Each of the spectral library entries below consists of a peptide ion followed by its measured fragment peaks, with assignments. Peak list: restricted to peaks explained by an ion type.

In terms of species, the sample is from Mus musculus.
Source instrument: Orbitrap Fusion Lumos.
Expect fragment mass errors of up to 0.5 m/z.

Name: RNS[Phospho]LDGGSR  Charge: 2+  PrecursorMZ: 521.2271
129.11 78 a1
157.12 50 y1-H2O
158.07 66 y1-NH3
175.10 115 y1
245.15 39 y2-NH3
254.17 30 b2-NH3
271.18 63 b2
340.18 95 b3-H3PO4
359.14 32 y4-NH3
376.20 352 y4
377.12 62 y4 iso1
453.21 38 b4-H3PO4
472.24 999 p-H3PO4^2
474.18 25 y5-NH3
491.22 50 y5
551.21 43 b4
568.35 154 b5-H3PO4
569.30 60 b5-H3PO4 iso1
586.30 47 y6-H2O
604.28 54 y6
625.34 24 b6-H3PO4
666.29 28 b5
673.35 49 y7-H3PO4
682.33 39 b7-H3PO4
769.34 37 b8-H3PO4
787.36 79 y8-H3PO4
788.37 41 y8-H3PO4 iso1
ID confidence: 99%

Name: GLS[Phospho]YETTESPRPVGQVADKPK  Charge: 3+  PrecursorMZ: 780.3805
129.08 674 y1-H2O
136.03 275 imm Y
143.14 515 a2
147.10 267 y1
171.12 162 b2
226.18 497 y2-H2O
240.16 221 b3-H3PO4
244.17 999 y2
372.24 308 y3
403.25 231 b4-H3PO4
532.28 140 b5-H3PO4
598.22 134 y11^2
646.25 165 y12^2
690.11 145 y13^2
731.32 134 b6
754.53 252 y14^2
805.39 340 y15^2
855.38 501 y16^2
920.30 498 y17^2
1001.63 173 y18^2
1048.52 157 b9 or b19^2
ID confidence: 98%